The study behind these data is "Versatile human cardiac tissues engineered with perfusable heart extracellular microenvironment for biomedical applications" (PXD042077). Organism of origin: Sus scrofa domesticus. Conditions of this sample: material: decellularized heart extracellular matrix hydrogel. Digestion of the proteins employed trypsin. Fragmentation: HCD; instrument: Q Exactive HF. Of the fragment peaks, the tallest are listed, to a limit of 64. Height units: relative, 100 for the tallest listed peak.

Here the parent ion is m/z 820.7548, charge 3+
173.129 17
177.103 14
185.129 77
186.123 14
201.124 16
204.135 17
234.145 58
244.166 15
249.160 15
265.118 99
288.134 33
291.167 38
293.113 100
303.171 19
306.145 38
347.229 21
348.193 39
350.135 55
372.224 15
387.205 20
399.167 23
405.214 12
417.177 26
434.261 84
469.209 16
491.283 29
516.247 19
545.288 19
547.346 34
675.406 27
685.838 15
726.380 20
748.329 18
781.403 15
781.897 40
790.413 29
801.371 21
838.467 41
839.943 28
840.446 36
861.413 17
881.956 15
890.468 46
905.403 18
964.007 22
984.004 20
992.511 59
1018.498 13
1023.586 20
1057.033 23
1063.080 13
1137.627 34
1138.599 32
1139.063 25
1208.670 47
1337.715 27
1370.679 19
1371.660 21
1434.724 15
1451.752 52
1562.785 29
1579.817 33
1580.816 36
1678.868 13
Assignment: AIYEGFTVQNEANK(cam)YQISLSK
Assignment confidence: 90%
PTMs: carbamidomethylation on K14; Calculated monoisotopic mass: 2459.2333 Da; Bond coverage: 18 of 20; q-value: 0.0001
Matched peaks: 293.113 = YE internal | 265.118 = YE-CO internal | 434.261 = y_4 | 185.129 = b_2 | 992.511 = y_17^2 | 234.145 = y_2 | 350.135 = YEG internal | 1451.752 = y_12 | 1208.670 = y_10 | 890.468 = y_15^2 | 838.467 = y_7 | 781.897 = y_13-NH3^2 | 348.193 = b_3 | 306.145 = GFT internal | 1580.816 = y_13+i | 840.446 = y_14^2+i | 1137.627 = y_9 | 547.346 = y_5 | 288.134 = GFT-H2O internal | 1579.817 = y_13 | 1562.785 = y_13-NH3 | 790.413 = y_13^2 | 839.943 = y_14^2 | 1337.715 = y_11 | 675.406 = y_6 | 1057.033 = y_18^2 | 964.007 = y_16^2 | 347.229 = y_3 | 726.380 = y_12^2 | 984.004 = y_17-NH3^2 | 1023.586 = y_8 | 516.247 = b_5-H2O | 173.129 = TV-CO internal | 201.124 = TV internal | 781.403 = y_13-H2O^2 | 1434.724 = y_12-NH3 | 881.956 = y_15-NH3^2 | 1678.868 = y_14 | 405.214 = YQI internal